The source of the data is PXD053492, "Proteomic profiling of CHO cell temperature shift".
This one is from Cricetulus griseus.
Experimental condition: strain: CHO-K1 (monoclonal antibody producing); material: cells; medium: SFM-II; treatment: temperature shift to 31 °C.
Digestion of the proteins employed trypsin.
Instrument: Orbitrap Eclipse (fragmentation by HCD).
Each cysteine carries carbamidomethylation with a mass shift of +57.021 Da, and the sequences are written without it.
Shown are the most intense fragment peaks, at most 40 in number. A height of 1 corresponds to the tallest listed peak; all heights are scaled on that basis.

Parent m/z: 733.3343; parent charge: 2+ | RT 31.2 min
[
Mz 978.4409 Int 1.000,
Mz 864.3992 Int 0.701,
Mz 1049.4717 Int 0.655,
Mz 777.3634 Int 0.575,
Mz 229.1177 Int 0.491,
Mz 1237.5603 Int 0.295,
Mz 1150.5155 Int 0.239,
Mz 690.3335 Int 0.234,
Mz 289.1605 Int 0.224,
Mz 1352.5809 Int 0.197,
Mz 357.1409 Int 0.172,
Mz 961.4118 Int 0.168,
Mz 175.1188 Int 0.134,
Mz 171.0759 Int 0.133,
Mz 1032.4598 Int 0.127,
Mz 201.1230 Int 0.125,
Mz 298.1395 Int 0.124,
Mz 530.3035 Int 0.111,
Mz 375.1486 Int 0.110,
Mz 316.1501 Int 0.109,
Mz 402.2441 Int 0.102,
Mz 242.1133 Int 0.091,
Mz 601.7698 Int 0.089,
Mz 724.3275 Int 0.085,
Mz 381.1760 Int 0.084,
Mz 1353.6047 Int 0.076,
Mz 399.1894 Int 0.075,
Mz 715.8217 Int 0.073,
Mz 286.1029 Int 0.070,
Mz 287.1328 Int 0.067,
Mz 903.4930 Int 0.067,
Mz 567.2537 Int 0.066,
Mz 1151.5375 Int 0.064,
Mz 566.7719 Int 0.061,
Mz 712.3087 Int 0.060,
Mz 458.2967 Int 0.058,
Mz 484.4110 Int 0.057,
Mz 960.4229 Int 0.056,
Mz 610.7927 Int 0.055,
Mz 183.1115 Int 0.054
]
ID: IDSTANSSCQINR
Reliability: 0.99
Formula: C56H96N20O24S
Calculated mass: 1464.6627 Da
Share of listed intensity explained: 83%
Bond coverage: 12 of 12
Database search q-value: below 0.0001
Order taken from the database: none
Peak identities: 978.4409 y8, 864.3992 y7, 1049.4717 y9, 777.3634 y6, 229.1177 b2, 1237.5603 y11, 1150.5155 y10, 690.3335 y5, 289.1605 y2, 1352.5809 y12, 961.4118 y8-NH3, 175.1188 y1, 1032.4598 y9-NH3, 201.1230 a2, 298.1395 b3-H2O, 530.3035 y4, 375.1486 internal DSTA, 316.1501 b3, 402.2441 y3, 724.3275 parent-H2O++, 399.1894 b4-H2O, 287.1328 internal TAN, 567.2537 y10-NH3++, 960.4229 y8-H2O